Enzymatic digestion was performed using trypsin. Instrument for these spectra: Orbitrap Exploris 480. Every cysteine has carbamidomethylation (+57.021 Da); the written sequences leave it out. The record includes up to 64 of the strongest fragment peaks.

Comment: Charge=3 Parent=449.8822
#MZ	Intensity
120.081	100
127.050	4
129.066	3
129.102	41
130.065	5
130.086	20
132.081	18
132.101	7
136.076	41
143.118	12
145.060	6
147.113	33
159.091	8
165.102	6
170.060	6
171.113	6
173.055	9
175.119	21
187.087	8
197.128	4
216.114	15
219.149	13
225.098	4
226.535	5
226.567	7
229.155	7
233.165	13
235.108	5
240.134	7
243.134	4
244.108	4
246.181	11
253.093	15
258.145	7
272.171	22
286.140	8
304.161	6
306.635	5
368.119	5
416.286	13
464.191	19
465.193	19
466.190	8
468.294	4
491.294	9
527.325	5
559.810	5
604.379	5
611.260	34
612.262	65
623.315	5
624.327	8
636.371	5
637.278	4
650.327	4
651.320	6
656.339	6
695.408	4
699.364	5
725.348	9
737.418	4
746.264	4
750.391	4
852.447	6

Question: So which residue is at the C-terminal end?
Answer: Lysine, K.

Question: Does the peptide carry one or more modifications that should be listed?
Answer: No, none to report.

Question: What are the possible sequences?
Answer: {"GWDHDTGYGLVK": 0.99}

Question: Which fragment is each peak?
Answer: y1 at 147.113; y2 at 246.181; y4 at 416.286; y6 at 636.371; y7 at 737.418; y8 at 852.447; b2 at 244.108; y1-18 at 129.102; y1-17 at 130.086; y2-17 at 229.155; a2 at 216.114; int DHD at 368.119; Y immonium at 136.076; W immonium at 159.091